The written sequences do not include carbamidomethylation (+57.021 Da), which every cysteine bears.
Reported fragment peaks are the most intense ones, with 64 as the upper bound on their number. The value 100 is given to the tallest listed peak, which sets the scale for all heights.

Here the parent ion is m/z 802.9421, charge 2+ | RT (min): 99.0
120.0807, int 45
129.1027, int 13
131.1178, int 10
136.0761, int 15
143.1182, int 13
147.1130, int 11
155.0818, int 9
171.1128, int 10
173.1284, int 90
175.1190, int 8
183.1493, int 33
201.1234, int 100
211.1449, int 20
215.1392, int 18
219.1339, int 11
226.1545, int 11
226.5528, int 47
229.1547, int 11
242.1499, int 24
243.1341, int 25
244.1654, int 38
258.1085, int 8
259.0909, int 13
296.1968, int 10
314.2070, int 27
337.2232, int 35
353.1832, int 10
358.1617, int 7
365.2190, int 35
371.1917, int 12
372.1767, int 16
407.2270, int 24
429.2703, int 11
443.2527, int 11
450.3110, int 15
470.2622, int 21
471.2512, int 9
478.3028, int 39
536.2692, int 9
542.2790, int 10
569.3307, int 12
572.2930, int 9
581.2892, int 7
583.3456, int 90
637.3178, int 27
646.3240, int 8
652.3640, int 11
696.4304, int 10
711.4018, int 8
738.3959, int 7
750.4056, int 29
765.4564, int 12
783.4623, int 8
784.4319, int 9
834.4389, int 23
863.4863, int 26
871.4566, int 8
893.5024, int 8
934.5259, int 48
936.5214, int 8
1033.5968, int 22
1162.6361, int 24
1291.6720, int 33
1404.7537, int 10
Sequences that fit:
#1 SLIEEVAILTEYPK (near certain)
Calculated monoisotopic mass: 1603.8709 Da | Precursor mass error: -0.8 ppm | Intensity explained: 51% | Cleavages seen: 12 of 13 | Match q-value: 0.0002 | From protein: Glycine--tRNA ligase beta subunit (glyS, A0ABX5QR21) | Residues: 238-251 | Order not fixed by the main ion series: S1-L2
Fragment matches: 129.1027 [y1-H2O]; 136.0761 [imm Y]; 143.1182 [int. VA-CO]; 147.1130 [y1]; 171.1128 [int. VA]; 173.1284 [a2]; 201.1234 [b2]; 215.1392 [int. LT]; 226.1545 [y2-H2O]; 243.1341 [int. IE]; 244.1654 [y2]; 259.0909 [int. EE]; 296.1968 [b3-H2O]; 314.2070 [b3]; 358.1617 [int. EEV]; 372.1767 [int. IEE]; 407.2270 [y3]; 443.2527 [b4]; 536.2692 [y4]; 572.2930 [b5]; 637.3178 [y5]; 750.4056 [y6]; 863.4863 [y7]; 934.5259 [y8]; 1033.5968 [y9]; 1162.6361 [y10]; 1291.6720 [y11]; 1404.7537 [y12]

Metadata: Species sampled: Fervidobacterium changbaicum. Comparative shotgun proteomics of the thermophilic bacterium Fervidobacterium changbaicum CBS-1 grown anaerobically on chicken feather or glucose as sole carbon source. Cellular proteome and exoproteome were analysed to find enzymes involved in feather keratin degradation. Protease used: trypsin. The mass spectrometer was Orbitrap Exploris 480.